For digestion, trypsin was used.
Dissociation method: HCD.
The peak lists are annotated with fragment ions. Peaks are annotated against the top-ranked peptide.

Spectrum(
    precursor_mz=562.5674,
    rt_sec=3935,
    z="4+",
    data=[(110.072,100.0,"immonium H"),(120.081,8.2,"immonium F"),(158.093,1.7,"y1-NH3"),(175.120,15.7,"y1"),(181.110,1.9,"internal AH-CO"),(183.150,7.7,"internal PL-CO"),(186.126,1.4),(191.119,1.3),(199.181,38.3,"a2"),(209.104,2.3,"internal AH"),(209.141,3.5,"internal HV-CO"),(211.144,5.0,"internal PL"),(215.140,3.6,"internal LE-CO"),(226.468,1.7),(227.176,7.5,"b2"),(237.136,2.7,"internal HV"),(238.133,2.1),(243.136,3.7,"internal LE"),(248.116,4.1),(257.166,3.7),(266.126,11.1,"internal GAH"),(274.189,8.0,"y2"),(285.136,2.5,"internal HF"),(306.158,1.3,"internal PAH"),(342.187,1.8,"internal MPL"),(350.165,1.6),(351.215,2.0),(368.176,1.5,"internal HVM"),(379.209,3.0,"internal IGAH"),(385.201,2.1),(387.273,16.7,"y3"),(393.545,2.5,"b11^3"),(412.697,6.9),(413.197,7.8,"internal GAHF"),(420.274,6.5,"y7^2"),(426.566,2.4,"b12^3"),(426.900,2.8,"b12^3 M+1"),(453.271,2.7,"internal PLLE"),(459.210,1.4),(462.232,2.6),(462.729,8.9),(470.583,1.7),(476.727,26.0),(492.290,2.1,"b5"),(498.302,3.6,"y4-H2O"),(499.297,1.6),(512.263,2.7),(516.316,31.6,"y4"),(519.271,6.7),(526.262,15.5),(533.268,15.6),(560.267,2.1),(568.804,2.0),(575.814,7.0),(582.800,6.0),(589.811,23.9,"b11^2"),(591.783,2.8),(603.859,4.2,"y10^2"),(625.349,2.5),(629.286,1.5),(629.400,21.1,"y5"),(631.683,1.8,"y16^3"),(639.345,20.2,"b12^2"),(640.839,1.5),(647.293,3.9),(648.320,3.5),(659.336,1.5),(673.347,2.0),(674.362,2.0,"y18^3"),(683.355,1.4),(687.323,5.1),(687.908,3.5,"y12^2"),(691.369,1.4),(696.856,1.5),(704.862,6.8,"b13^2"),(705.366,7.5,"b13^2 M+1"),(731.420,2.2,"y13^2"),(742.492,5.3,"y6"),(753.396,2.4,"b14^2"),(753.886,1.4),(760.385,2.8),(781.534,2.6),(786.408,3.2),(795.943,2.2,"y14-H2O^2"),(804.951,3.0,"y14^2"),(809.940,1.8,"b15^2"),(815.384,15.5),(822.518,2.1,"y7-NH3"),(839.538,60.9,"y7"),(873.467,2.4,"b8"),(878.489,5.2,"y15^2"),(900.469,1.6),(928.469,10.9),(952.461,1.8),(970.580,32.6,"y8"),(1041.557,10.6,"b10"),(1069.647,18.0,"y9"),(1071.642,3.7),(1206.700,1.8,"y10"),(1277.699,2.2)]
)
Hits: {"IIGAHFFSPAHVMPLLEIVR": "99%"}
PTMs: none
Chemical formula: C107H167N27O24S
Precursor mass error: +0.3 ppm
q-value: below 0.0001
Stretches of unproven order: G3-A4, P9-A10